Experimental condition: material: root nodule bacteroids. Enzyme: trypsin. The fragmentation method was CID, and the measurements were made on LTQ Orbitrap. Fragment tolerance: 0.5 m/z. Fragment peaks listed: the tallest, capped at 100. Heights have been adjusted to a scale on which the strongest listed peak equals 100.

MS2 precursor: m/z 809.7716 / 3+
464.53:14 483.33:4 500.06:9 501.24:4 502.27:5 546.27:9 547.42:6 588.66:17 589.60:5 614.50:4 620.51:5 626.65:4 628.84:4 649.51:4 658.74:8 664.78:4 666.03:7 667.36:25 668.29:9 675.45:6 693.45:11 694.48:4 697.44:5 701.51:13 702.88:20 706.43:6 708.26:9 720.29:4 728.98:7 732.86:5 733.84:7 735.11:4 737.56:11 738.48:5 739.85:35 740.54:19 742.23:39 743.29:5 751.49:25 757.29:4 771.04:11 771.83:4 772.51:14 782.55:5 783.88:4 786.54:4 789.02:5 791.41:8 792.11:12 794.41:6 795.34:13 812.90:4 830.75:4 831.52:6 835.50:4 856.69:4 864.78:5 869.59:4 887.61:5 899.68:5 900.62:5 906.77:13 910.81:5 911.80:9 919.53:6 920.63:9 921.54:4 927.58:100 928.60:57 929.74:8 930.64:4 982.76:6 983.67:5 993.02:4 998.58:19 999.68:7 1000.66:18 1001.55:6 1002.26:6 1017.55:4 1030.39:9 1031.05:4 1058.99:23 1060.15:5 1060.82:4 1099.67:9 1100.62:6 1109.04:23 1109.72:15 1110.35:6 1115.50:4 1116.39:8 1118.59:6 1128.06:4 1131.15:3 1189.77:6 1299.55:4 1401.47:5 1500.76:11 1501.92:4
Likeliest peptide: TPIGGFQGELKEATAPELGATAIR
Estimated confidence: secure, 99%
Lower-ranked matches: none in contention
Calculated monoisotopic mass: 2426.2805 Da | Precursor mass error: +5.1 ppm | Intensity explained: 43% | Backbone bonds with an ion: 9 of 23
Assignments:
| m/z | ion |
|---|---|
| 588.66 | y6 |
| 927.58 | y9 |
| 464.53 | y9++ |
| 998.58 | y10 |
| 500.06 | y10++ |
| 1099.67 | y11 |
| 771.04 | y15++ |
| 835.50 | y16++ |
| 1030.39 | y20++ |
| 1058.99 | y21++ |
| 887.61 | b9 |
| 1000.66 | b10 |
| 1500.76 | b15 |
| 920.63 | b18++ |
| 740.54 | b8-H2O |
| 742.23 | b15-H2O++ |
| 911.80 | b18-H2O++ |
| 701.51 | y7 or b7 |
| 589.60 | y6 iso1 |
| 928.60 | y9 iso1 |
| 999.68 | y10 iso1 |
| 1100.62 | y11 iso1 |
| 1501.92 | b15 iso1 |